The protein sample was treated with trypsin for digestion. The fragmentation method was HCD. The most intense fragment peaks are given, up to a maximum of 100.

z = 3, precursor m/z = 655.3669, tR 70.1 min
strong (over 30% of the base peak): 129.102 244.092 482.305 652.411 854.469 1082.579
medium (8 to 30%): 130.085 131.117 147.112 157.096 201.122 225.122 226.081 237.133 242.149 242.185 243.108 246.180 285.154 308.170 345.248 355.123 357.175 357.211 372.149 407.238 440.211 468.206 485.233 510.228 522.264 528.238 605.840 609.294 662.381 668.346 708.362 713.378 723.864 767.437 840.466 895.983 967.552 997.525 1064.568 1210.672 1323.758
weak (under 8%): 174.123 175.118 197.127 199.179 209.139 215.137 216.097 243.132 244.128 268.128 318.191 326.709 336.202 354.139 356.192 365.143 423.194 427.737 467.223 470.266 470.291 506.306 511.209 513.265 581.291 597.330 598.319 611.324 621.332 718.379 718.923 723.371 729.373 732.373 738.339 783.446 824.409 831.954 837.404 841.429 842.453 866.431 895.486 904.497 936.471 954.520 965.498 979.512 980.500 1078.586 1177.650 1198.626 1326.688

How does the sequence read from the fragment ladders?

The neutral mass is 1963.079 Da for the 3+ precursor at m/z 655.3669.

We read the y series from the C-terminus, starting from water plus a proton (19.018):
y1 147.112: +128.094 = K
y2 246.180: +99.068 = V
y3 345.248: +99.068 = V
y4 482.305: +137.057 = H
y6 652.411: +170.106 = a gap that fits A + V, or G + L/I (order open)
y7 767.437: +115.026 = D
y8 854.469: +87.032 = S
y9 967.552: +113.083 = L/I
y10 1082.579: +115.027 = D
y11 1210.672: +128.093 = K
y12 1323.758: +113.086 = L/I
Last y -> MH+ (whole peptide): 640.33 = an open gap

b ions: N-terminus first, starting mass one proton (1.007):
b(n) 157.096: +156.089 = a gap that fits R, or G + V (order open)
b(n) 285.154: +128.058 = Q
b(n) 528.238: +243.084 = a gap that fits D + Q, or E + N, or G + W (order open)
b(n) 997.525: +469.287 = an open gap

b 528.238 plus y 1323.758 differs from the neutral mass plus two protons by 113.10 = L/I

Partial sequence: [gap 156.089]Q[gap 243.084]LLKDLSD[gap 170.106]HVVK. Leu and Ile weigh the same, so both are written L.

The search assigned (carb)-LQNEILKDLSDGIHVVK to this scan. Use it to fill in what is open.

(carb)-L weighs 156.090, for the gap of 156.089.
NE weighs 243.086, for the gap of 243.084.
GI weighs 170.106, for the gap of 170.106.
The whole peptide comes to 1963.074 Da, against 1963.079 measured.

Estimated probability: 99%
Fragment annotation:
a1 129.102
y1-NH3 130.085
y1 147.112
b1 157.096
int LS 201.122
int HV-CO 209.139
int EI-CO 215.137
int NE-CO 216.097
int EI-H2O 225.122
int NE-H2O 226.081
int HV 237.133
int LK 242.185
int QN 243.108
int EI 243.132
int NE 244.092
int KD 244.128
y2 246.180
b2-NH3 268.128
b2 285.154
int GIH 308.170
y6(2+) 326.709
int HVV 336.202
y3 345.248
int QNE-H2O 354.139
int NEI 357.175
int LKD 357.211
int QNE 372.149
int GIHV 407.238
int DGIH 423.194
y8(2+) 427.737
y4 482.305
int QNEI 485.233
b4-H2O 510.228
b4-NH3 511.209
b4 528.238
y11-NH3(2+) 597.330
y11(2+) 605.840
y6 652.411
y12(2+) 662.381
y13(2+) 718.923
y7 767.437
y14(2+) 783.446
y15-NH3(2+) 831.954
y15(2+) 840.466
y8 854.469
y16-H2O(2+) 895.486
y16-NH3(2+) 895.983
y16(2+) 904.497
y9 967.552
b8-H2O 979.512
b8-NH3 980.500
b8 997.525
y10-H2O 1064.568
y10 1082.579
y11 1210.672
y12 1323.758